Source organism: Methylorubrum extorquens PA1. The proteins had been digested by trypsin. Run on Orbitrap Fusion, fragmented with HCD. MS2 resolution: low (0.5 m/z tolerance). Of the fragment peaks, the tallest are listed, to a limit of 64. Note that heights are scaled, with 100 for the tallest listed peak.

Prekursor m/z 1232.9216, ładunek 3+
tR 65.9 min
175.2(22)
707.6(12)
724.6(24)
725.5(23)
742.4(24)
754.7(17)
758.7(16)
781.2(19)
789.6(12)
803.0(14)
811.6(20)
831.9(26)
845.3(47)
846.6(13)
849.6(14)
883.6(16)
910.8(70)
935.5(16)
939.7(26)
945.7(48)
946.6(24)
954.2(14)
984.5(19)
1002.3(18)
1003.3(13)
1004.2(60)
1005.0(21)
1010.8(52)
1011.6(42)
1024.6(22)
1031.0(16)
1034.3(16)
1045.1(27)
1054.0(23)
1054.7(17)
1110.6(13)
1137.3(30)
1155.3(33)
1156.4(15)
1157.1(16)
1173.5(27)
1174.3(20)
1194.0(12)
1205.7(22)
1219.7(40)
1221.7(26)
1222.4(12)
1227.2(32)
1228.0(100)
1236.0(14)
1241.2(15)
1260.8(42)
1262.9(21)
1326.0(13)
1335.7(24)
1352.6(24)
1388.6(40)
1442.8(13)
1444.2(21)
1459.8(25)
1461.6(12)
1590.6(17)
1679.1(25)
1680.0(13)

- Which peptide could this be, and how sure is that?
  FDRVYGQQQVMAHQMSISMAQSYAQSGPNPALR
How sure: secure, 99%

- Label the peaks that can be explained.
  [(175.2, "y1"), (707.6, "y7-NH3"), (724.6, "y7"), (781.2, "b13++"), (811.6, "y8"), (845.3, "b14++"), (910.8, "b15++"), (939.7, "y9 or y18++"), (954.2, "b16++"), (1010.8, "y10 or b17++"), (1045.1, "b18-H2O++"), (1054.0, "b18++"), (1110.6, "b19-H2O++"), (1155.3, "b20++"), (1173.5, "y22++ or y11"), (1221.7, "b10"), (1227.2, "precursor-H2O+++"), (1260.8, "y12"), (1262.9, "b22++"), (1352.6, "y25++ or b11"), (1388.6, "y13"), (1442.8, "y14-NH3"), (1459.8, "y14"), (1590.6, "y29++")]

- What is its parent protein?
  DUF305 domain-containing protein (BK022_10350, A0A1S1P4X6), residues 180 to 212.

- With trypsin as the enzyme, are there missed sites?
  1, located after R3.

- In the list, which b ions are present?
  b10, b13, b14, b15, b16, b18, b20 and b22.